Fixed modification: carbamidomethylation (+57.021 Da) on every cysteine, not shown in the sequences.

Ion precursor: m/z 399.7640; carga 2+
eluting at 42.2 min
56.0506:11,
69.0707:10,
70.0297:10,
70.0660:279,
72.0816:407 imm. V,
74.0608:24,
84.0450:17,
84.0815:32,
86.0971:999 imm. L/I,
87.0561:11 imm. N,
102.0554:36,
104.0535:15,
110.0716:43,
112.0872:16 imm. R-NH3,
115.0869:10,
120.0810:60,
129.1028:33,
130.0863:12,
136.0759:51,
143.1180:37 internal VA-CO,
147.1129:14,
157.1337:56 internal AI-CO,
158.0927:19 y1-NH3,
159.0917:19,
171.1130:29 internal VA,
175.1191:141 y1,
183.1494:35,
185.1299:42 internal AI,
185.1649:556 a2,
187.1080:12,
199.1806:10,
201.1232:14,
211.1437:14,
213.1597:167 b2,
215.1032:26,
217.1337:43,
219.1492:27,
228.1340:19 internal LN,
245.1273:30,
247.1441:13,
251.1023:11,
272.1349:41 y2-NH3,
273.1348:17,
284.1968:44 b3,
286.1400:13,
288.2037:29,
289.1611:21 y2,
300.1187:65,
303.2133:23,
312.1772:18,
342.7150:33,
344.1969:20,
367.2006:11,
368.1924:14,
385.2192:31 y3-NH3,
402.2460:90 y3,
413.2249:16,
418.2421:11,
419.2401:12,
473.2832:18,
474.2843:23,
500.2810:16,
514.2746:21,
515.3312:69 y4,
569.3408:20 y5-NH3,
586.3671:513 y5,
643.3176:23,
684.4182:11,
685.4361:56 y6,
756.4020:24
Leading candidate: LVAILNR - 99%
Modifications: none | Formula: C36H67N11O9 | Precursor mass error: +1.4 ppm | Explained intensity: 72% | Backbone bonds with an ion: 6 of 6 | Protein: Peptidase M3 (MXAN_1420, Q1DCE6) | Organism: Myxococcus xanthus | Residues the ladder does not order: none

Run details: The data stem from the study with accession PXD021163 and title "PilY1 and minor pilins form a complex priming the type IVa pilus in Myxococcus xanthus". This one is from Myxococcus xanthus DK 1622. Sample details: strain: DK1622 derivative. Proteins were proteolysed with trypsin. The peptides were measured on Q Exactive.